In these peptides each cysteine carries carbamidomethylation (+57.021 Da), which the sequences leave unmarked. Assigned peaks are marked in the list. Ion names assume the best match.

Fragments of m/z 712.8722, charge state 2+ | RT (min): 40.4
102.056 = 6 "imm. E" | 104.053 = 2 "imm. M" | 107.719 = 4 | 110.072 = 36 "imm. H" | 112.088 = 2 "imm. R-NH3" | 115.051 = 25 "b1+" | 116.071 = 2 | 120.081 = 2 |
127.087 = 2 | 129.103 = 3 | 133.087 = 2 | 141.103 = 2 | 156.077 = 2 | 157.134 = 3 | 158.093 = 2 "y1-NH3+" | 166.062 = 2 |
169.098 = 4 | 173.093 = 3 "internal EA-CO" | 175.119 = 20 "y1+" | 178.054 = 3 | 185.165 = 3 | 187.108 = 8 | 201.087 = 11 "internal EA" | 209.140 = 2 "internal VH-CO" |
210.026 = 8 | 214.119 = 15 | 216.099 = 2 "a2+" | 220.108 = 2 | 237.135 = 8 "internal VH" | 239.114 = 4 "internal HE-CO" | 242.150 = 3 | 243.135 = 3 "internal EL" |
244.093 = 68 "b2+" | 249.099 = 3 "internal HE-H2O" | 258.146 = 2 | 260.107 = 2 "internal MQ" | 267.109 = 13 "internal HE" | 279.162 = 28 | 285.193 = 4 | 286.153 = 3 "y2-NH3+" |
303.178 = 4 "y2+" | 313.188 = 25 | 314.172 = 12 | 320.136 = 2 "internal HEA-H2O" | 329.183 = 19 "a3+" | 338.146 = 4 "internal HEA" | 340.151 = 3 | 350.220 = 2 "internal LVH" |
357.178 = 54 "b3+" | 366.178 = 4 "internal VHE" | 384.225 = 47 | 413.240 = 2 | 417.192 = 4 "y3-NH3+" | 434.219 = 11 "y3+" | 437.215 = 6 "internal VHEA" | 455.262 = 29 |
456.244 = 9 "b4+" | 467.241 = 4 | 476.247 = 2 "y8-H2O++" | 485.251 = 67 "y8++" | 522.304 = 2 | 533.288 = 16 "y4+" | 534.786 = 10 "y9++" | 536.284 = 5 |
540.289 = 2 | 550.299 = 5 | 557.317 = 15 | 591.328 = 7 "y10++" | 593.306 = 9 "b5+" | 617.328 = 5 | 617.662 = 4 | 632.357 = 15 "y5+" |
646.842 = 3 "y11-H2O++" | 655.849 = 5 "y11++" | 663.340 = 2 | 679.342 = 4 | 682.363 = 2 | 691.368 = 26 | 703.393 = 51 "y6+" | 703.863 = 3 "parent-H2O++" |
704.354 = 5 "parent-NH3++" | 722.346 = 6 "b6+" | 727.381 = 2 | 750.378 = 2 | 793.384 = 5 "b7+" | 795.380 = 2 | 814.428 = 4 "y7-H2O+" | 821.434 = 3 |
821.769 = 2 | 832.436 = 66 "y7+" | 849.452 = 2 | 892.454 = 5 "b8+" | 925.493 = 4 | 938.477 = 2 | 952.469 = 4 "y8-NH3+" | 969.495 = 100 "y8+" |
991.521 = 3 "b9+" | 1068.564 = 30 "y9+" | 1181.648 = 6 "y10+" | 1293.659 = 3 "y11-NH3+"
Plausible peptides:
- (carb)-AELVHEAVVMQR, 0.85
Formula: C60H101N19O19S
Monoisotopic mass: 1423.7242 Da
Mass error: +4.0 ppm
Share of listed intensity explained: 71%
Bonds covered: 11 of 11
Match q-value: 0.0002
Taxon: Candidatus Nitrospira
Precursor neutral mass: 1423.730 Da
Stretches of unproven order: none

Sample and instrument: The sample comes from Candidatus Nitrospira inopinata. Enzyme: trypsin. MS instrument: Q Exactive HF | fragmentation: HCD.